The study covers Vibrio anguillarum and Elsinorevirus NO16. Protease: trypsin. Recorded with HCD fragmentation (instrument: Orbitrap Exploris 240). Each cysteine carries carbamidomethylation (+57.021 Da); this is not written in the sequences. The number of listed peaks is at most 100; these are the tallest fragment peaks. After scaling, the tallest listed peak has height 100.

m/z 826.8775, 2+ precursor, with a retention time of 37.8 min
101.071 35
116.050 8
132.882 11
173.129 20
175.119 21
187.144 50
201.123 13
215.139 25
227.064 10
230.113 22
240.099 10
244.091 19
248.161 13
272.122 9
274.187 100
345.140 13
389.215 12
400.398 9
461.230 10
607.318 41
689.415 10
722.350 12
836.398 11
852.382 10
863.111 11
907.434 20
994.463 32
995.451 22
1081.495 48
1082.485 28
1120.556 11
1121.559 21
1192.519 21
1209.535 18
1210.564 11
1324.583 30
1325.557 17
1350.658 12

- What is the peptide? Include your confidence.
  1. VTQDQSSANDFADVR | very strong

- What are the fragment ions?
  m/z 101.07: imm. Q
m/z 173.13: a2
m/z 175.12: y1
m/z 201.12: b2
m/z 230.11: int. TQ
m/z 274.19: y2
m/z 345.14: int. TQD
m/z 389.22: y3
m/z 607.32: y5
m/z 722.35: y6
m/z 836.40: y7
m/z 907.43: y8
m/z 994.46: y9
m/z 1081.50: y10
m/z 1192.52: y11-NH3
m/z 1209.54: y11
m/z 1324.58: y12

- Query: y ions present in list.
  y1, y2, y3, y5, y6, y7, y8, y9, y10, y11 and y12.

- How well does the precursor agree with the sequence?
  The calculated value is m/z 826.8792, and the resulting error is -2.0 ppm.